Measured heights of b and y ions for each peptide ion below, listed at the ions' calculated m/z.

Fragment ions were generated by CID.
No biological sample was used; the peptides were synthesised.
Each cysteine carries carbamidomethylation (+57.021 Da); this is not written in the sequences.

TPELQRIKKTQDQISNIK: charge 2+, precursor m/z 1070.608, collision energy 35
328.150; 1% [b(3)]
374.240; 2% [y(3)]
441.234; 1% [b(4)]
461.272; 8% [y(4)]
569.293; 1% [b(5)]
574.356; 5% [y(5)]
587.825; 1% [y(10)++]
598.362; 1% [b(10)++]
662.391; 1% [b(11)++]
702.414; 30% [y(6)]
708.414; 1% [y(12)++]
719.904; 2% [b(12)++]
725.394; 10% [b(6)]
783.934; 3% [b(13)++]
786.465; 1% [y(13)++]
817.441; 10% [y(7)]
838.478; 9% [b(7)]
840.476; 8% [b(14)++]
850.494; 2% [y(14)++]
883.992; 5% [b(15)++]
907.036; 25% [y(15)++]
941.013; 26% [b(16)++]
945.500; 8% [y(8)]
966.573; 36% [b(8)]
971.558; 16% [y(16)++]
997.555; 100% [b(17)++]
1046.548; 24% [y(9)]
1094.668; 22% [b(9)]
1174.643; 17% [y(10)]
1195.716; 2% [b(10)]
1302.738; 8% [y(11)]
1323.774; 9% [b(11)]
1415.822; 5% [y(12)]
1438.801; 60% [b(12)]
1566.860; 6% [b(13)]
1571.923; 3% [y(13)]
1679.944; 9% [b(14)]
1699.981; 1% [y(14)]
1766.976; 1% [b(15)]
1942.108; 1% [y(16)]

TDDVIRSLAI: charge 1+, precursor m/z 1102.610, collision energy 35
332.109; 1% [b(3)]
403.255; 1% [y(4)]
431.177; 1% [b(4)]
544.261; 1% [b(5)]
559.356; 2% [y(5)]
672.440; 4% [y(6)]
700.362; 8% [b(6)]
771.509; 54% [y(7)]
787.394; 3% [b(7)]
886.536; 100% [y(8)]
900.479; 4% [b(8)]
971.516; 10% [b(9)]
1001.563; 1% [y(9)]

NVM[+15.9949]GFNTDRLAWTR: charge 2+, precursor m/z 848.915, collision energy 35
276.167; 5% [y(2)]
361.154; 2% [b(3)]
418.175; 2% [b(4)]
459.251; 8% [y(7)++]
462.246; 8% [y(3)]
509.775; 3% [y(8)++]
526.235; 4% [b(9)++]
533.283; 8% [y(4)]
565.244; 6% [b(5)]
618.296; 10% [b(11)++]
646.367; 26% [y(5)]
668.841; 13% [y(11)++]
679.287; 5% [b(6)]
711.335; 8% [b(12)++]
742.359; 12% [y(12)++]
780.334; 6% [b(7)]
791.893; 13% [y(13)++]
802.468; 100% [y(6)]
895.361; 17% [b(8)]
917.495; 2% [y(7)]
1018.543; 3% [y(8)]
1051.463; 6% [b(9)]
1132.586; 2% [y(9)]
1164.547; 4% [b(10)]
1235.584; 7% [b(11)]
1279.654; 1% [y(10)]
1336.676; 1% [y(11)]
1421.663; 9% [b(12)]
1483.711; 1% [y(12)]
1522.711; 5% [b(13)]

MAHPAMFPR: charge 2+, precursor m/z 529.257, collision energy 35
175.119; 1% [y(1)]
203.085; 1% [b(2)]
219.102; 1% [b(4)++]
272.172; 1% [y(2)]
311.163; 1% [y(5)++]
320.141; 1% [b(6)++]
340.144; 37% [b(3)]
359.689; 7% [y(6)++]
393.675; 1% [b(7)++]
419.240; 32% [y(3)]
428.218; 62% [y(7)++]
437.197; 1% [b(4)]
442.201; 1% [b(8)++]
463.737; 3% [y(8)++]
508.234; 1% [b(5)]
550.281; 3% [y(4)]
621.318; 6% [y(5)]
639.274; 2% [b(6)]
718.370; 100% [y(6)]
786.343; 2% [b(7)]
855.429; 3% [y(7)]
883.395; 1% [b(8)]
926.466; 1% [y(8)]

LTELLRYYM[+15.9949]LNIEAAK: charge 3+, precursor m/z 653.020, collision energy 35
209.618; 1% [y(4)++]
215.139; 4% [b(2)]
218.150; 1% [y(2)]
266.160; 1% [y(5)++]
289.187; 1% [y(3)]
323.182; 1% [y(6)++]
344.182; 2% [b(3)]
363.729; 1% [b(6)++]
379.724; 1% [y(7)++]
418.230; 3% [y(4)]
445.261; 1% [b(7)++]
453.242; 1% [y(8)++]
457.266; 3% [b(4)]
526.792; 3% [b(8)++]
531.314; 4% [y(5)]
534.773; 2% [y(9)++]
570.350; 3% [b(5)]
600.310; 6% [b(9)++]
616.305; 3% [y(10)++]
645.357; 5% [y(6)]
656.852; 1% [b(10)++]
694.356; 14% [y(11)++]
713.874; 3% [b(11)++]
726.451; 2% [b(6)]
750.898; 28% [y(12)++]
758.441; 6% [y(7)]
770.416; 4% [b(12)++]
807.440; 25% [y(13)++]
834.937; 1% [b(13)++]
870.455; 1% [b(14)++]
871.961; 100% [y(14)++]
889.514; 2% [b(7)]
905.476; 7% [y(8)]
922.485; 17% [y(15)++]
1052.578; 1% [b(8)]
1068.539; 1% [y(9)]
1199.613; 1% [b(9)]
1231.603; 1% [y(10)]
1312.697; 1% [b(10)]
1426.740; 1% [b(11)]

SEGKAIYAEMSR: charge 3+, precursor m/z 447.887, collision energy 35
175.119; 4% [y(1)]
197.099; 2% [y(3)++]
217.082; 16% [b(2)]
237.121; 1% [b(5)++]
262.151; 17% [y(2)]
274.103; 1% [b(3)]
293.663; 2% [b(6)++]
297.139; 13% [y(5)++]
375.195; 16% [b(7)++]
378.671; 19% [y(6)++]
393.191; 36% [y(3)]
402.198; 11% [b(4)]
410.714; 22% [b(8)++]
473.235; 1% [b(5)]
475.235; 14% [b(9)++]
522.234; 42% [y(4)]
534.779; 2% [y(9)++]
540.755; 2% [b(10)++]
563.290; 100% [y(10)++]
584.271; 3% [b(11)++]
586.320; 16% [b(6)]
593.271; 29% [y(5)]
627.811; 2% [y(11)++]
749.383; 14% [b(7)]
756.334; 4% [y(6)]
820.420; 7% [b(8)]
869.419; 1% [y(7)]
940.456; 1% [y(8)]
949.463; 3% [b(9)]

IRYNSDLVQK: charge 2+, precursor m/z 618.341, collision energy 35
270.192; 4% [b(2)]
275.171; 13% [y(2)]
301.679; 1% [y(5)++]
374.240; 11% [y(3)]
375.182; 3% [b(6)++]
402.217; 1% [y(7)++]
431.725; 4% [b(7)++]
433.256; 1% [b(3)]
481.259; 3% [b(8)++]
483.748; 1% [y(8)++]
487.324; 60% [y(4)]
547.299; 4% [b(4)]
561.799; 3% [y(9)++]
602.351; 5% [y(5)]
634.331; 2% [b(5)]
689.383; 3% [y(6)]
749.358; 94% [b(6)]
803.426; 3% [y(7)]
862.442; 53% [b(7)]
961.510; 100% [b(8)]
966.489; 10% [y(8)]
1089.569; 43% [b(9)]
1122.590; 1% [y(9)]

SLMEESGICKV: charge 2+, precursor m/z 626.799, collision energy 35
201.123; 7% [b(2)]
246.181; 15% [y(2)]
332.164; 10% [b(3)]
332.178; 10% [y(6)++]
406.212; 42% [y(3)]
461.206; 15% [b(4)]
461.221; 15% [y(8)++]
519.296; 17% [y(4)]
526.741; 100% [y(9)++]
568.260; 67% [b(10)++]
576.317; 26% [y(5)]
583.283; 21% [y(10)++]
590.249; 37% [b(5)]
663.349; 29% [y(6)]
677.281; 14% [b(6)]
734.303; 7% [b(7)]
792.392; 24% [y(7)]
847.387; 41% [b(8)]
921.435; 41% [y(8)]
1007.417; 54% [b(9)]
1052.475; 32% [y(9)]
1135.512; 10% [b(10)]

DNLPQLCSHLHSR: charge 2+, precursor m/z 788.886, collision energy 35
230.077; 1% [b(2)]
262.151; 3% [y(2)]
343.161; 3% [b(3)]
399.210; 7% [y(3)]
440.214; 2% [b(4)]
505.253; 3% [y(8)++]
512.294; 7% [y(4)]
533.243; 5% [b(9)++]
568.273; 2% [b(5)]
569.283; 6% [y(9)++]
617.809; 58% [y(10)++]
649.353; 8% [y(5)]
658.314; 6% [b(11)++]
674.351; 35% [y(11)++]
681.357; 8% [b(6)]
731.373; 100% [y(12)++]
736.385; 22% [y(6)]
841.387; 5% [b(7)]
896.416; 14% [y(7)]
928.419; 4% [b(8)]
1009.500; 10% [y(8)]
1065.478; 2% [b(9)]
1137.558; 4% [y(9)]
1178.562; 5% [b(10)]
1234.611; 14% [y(10)]
1315.621; 3% [b(11)]
1347.695; 1% [y(11)]
1402.653; 10% [b(12)]
1461.738; 1% [y(12)]

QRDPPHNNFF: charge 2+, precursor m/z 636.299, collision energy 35
285.167; 5% [b(2)]
313.155; 4% [y(2)]
366.183; 1% [b(6)++]
388.180; 1% [y(6)++]
400.194; 81% [b(3)]
423.204; 8% [b(7)++]
427.198; 3% [y(3)]
480.226; 12% [b(8)++]
494.220; 4% [y(8)++]
497.247; 5% [b(4)]
541.241; 9% [y(4)]
553.760; 70% [b(9)++]
572.270; 13% [y(9)++]
594.299; 9% [b(5)]
678.299; 4% [y(5)]
731.358; 7% [b(6)]
775.352; 1% [y(6)]
845.401; 6% [b(7)]
872.405; 100% [y(7)]
959.444; 1% [b(8)]
987.432; 4% [y(8)]
1106.513; 1% [b(9)]

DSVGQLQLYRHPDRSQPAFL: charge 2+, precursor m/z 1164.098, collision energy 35
350.207; 1% [y(3)]
447.260; 1% [y(4)]
487.215; 1% [b(5)]
575.319; 1% [y(5)]
584.299; 1% [y(10)++]
600.299; 1% [b(6)]
649.336; 1% [b(11)++]
662.349; 1% [y(11)++]
662.351; 1% [y(6)]
697.862; 1% [b(12)++]
728.357; 1% [b(7)]
755.376; 1% [b(13)++]
800.423; 1% [y(13)++]
818.452; 28% [y(7)]
833.426; 1% [b(14)++]
841.441; 1% [b(8)]
864.452; 1% [y(14)++]
876.942; 1% [b(15)++]
920.995; 1% [y(15)++]
933.479; 1% [y(8)]
940.972; 5% [b(16)++]
985.024; 1% [y(16)++]
989.498; 1% [b(17)++]
1004.505; 1% [b(9)]
1013.534; 2% [y(17)++]
1025.017; 1% [b(18)++]
1030.532; 5% [y(9)]
1063.069; 2% [y(18)++]
1098.551; 8% [b(19)++]
1106.585; 100% [y(19)++]
1167.591; 2% [y(10)]
1297.665; 3% [b(11)]
1323.692; 1% [y(11)]
1394.718; 6% [b(12)]
1486.755; 1% [y(12)]
1509.745; 20% [b(13)]
1599.839; 1% [y(13)]
1665.846; 1% [b(14)]
1727.898; 1% [y(14)]
1752.878; 1% [b(15)]

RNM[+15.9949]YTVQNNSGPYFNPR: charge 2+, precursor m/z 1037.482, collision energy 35
386.215; 17% [y(3)]
418.187; 9% [b(3)]
469.230; 2% [y(8)++]
526.251; 2% [y(9)++]
533.283; 26% [y(4)]
569.259; 5% [b(9)++]
581.250; 12% [b(4)]
583.273; 5% [y(10)++]
641.286; 3% [b(11)++]
647.302; 11% [y(11)++]
682.298; 14% [b(5)]
689.812; 9% [b(12)++]
696.346; 5% [y(5)]
696.836; 5% [y(12)++]
747.360; 6% [y(13)++]
771.344; 5% [b(13)++]
781.366; 38% [b(6)]
793.399; 49% [y(6)]
850.421; 100% [y(7)]
902.410; 6% [y(15)++]
909.425; 25% [b(7)]
937.453; 52% [y(8)]
959.431; 33% [y(16)++]
1023.468; 26% [b(8)]
1051.496; 38% [y(9)]
1137.511; 34% [b(9)]
1165.538; 42% [y(10)]
1224.543; 35% [b(10)]
1281.564; 42% [b(11)]
1293.597; 45% [y(11)]
1378.617; 2% [b(12)]
1392.666; 68% [y(12)]
1493.713; 26% [y(13)]
1541.680; 14% [b(13)]
1656.776; 27% [y(14)]
1688.749; 28% [b(14)]
1802.792; 67% [b(15)]
1803.812; 65% [y(15)]
1899.844; 7% [b(16)]
1917.855; 27% [y(16)]

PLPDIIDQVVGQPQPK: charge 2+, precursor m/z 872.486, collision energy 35
244.166; 2% [y(2)]
308.197; 1% [b(3)]
372.224; 1% [y(3)]
423.224; 3% [b(4)]
469.277; 42% [y(4)]
536.308; 9% [b(5)]
548.293; 1% [y(10)++]
597.336; 7% [y(5)]
649.392; 12% [b(6)]
654.357; 57% [y(6)]
661.377; 1% [y(12)++]
753.425; 30% [y(7)]
764.419; 21% [b(7)]
767.417; 100% [y(14)++]
823.959; 7% [y(15)++]
852.494; 12% [y(8)]
892.477; 4% [b(8)]
980.552; 21% [y(9)]
991.546; 16% [b(9)]
1090.614; 31% [b(10)]
1095.579; 28% [y(10)]
1147.636; 10% [b(11)]
1208.663; 22% [y(11)]
1275.694; 40% [b(12)]
1321.747; 7% [y(12)]
1372.747; 1% [b(13)]
1436.774; 3% [y(13)]
1500.806; 21% [b(14)]
1533.827; 12% [y(14)]
1597.858; 1% [b(15)]

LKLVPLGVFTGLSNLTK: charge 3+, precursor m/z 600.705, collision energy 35
178.139; 1% [b(3)++]
181.126; 1% [y(3)++]
238.147; 1% [y(4)++]
242.186; 10% [b(2)]
248.160; 11% [y(2)]
276.199; 1% [b(5)++]
332.741; 1% [b(6)++]
338.205; 5% [y(6)++]
355.270; 4% [b(3)]
361.245; 6% [y(3)]
361.252; 6% [b(7)++]
366.716; 1% [y(7)++]
410.786; 26% [b(8)++]
417.240; 17% [y(8)++]
454.339; 49% [b(4)]
475.287; 36% [y(4)]
484.321; 26% [b(9)++]
490.774; 53% [y(9)++]
534.844; 76% [b(10)++]
540.308; 4% [y(10)++]
551.392; 4% [b(5)]
562.320; 57% [y(5)]
563.355; 33% [b(11)++]
568.819; 15% [y(11)++]
619.897; 33% [b(12)++]
625.361; 2% [y(12)++]
663.413; 36% [b(13)++]
664.476; 58% [b(6)]
673.888; 88% [y(13)++]
675.404; 47% [y(6)]
720.435; 7% [b(14)++]
721.497; 22% [b(7)]
723.422; 7% [y(14)++]
732.425; 100% [y(7)]
776.977; 35% [b(15)++]
779.964; 8% [y(15)++]
820.565; 46% [b(8)]
827.501; 57% [b(16)++]
833.473; 47% [y(8)]
844.011; 2% [y(16)++]
967.634; 11% [b(9)]
980.541; 22% [y(9)]
1068.682; 2% [b(10)]
1079.609; 1% [y(10)]
1125.703; 2% [b(11)]
1136.631; 1% [y(11)]
1238.787; 1% [b(12)]
1325.819; 1% [b(13)]
1346.768; 1% [y(13)]